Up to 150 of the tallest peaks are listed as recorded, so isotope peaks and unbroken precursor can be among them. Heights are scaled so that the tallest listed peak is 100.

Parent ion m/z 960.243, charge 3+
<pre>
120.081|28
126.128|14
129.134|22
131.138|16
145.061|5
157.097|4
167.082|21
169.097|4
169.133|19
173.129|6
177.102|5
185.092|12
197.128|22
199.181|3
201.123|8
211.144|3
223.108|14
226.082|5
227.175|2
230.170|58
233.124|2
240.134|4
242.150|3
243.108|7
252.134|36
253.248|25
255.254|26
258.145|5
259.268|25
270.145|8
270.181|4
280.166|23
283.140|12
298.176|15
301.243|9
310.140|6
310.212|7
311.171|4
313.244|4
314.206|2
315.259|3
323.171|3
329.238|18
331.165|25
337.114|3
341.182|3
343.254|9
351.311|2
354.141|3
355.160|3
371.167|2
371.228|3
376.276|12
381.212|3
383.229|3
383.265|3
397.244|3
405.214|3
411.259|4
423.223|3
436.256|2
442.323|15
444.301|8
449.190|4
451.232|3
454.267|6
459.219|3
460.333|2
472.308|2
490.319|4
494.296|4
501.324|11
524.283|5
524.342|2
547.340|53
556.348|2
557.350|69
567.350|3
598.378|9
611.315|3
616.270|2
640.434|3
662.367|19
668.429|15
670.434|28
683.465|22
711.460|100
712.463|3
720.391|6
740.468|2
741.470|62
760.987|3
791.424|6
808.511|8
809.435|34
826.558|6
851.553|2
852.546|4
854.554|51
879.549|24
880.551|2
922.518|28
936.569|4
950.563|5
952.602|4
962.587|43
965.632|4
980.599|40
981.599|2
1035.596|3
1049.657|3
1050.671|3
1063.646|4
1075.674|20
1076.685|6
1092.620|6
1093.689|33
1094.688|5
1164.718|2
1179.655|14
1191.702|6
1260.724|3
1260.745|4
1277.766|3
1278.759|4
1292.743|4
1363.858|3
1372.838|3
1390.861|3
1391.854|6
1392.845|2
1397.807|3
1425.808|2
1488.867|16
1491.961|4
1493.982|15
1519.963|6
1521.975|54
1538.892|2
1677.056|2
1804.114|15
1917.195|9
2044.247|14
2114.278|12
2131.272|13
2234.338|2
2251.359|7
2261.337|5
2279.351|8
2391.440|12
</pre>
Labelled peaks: 711.460 [b5], 230.170 [intact tag], 547.340 [y3], 962.587 [b8-18], 980.599 [b8], 252.134 [internal PAT-18], 809.435 [y5], 1093.689 [b9], 120.081 [F immonium], 922.518 [y6], 879.549 [b7], 280.166 [internal LPS-18], 683.465 [a5], 129.134 [tag reporter], 1075.674 [b9-18], 662.367 [y4], 1488.867 [y12], 131.138 [tag reporter], 298.176 [internal LPS], 126.128 [tag reporter], 1179.655 [y9], 376.276 [y1], 501.324 [b3], 598.378 [b4], 343.254 [b1], 808.511 [b6], 270.145 [internal PAT], 444.301 [b2], 310.212 [internal LPV], 454.267 [internal PVISG], 791.424 [y5-18], 1076.685 [b9-18 M+1], 1391.854 [b12 M+1], 1092.620 [y8], 258.145 [internal ISG], 1094.688 [b9 M+1], 411.259 [internal LPSL], 952.602 [a8], 1292.743 [y10], 490.319 [y2], 1278.759 [b11 M+1], 494.296 [internal PSLPV], 240.134 [internal ISG-18], 1035.596 [y7], 712.463 [b5 M+1], 1390.861 [b12], 1277.766 [b11], 1372.838 [b12-18], 567.350 [internal PVISGI], 323.171 [y4-17^2+], 371.228 [internal ISGI], 315.259 [a1], 383.229 [internal LPAT], 397.244 [internal SLPV], 880.551 [b7 M+1], 981.599 [b8 M+1], 472.308 [y2-18], 851.553 [a7]
Candidates, best first:
  [TMT6plex]-LTGPLPATLPSLPVISGIIFDGNK[TMT6plex] (0.99)
Modifications: a TMT 6/10/11-plex tag on the N-terminus and a TMT 6/10/11-plex tag on K24 | Calculated mass: 2877.6985 Da | Matched intensity: 50% | Bond coverage: 21 of 23 | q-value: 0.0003 | Order not fixed by the main ion series: P10-S11, P13-V14

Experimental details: The sample under study is from Lathyrus oleraceus subsp. oleraceus. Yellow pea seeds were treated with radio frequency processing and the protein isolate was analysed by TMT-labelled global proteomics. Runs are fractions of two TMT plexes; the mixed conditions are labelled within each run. Sample conditions: material: seed protein isolate. The digest was prepared with trypsin. Run on Q Exactive.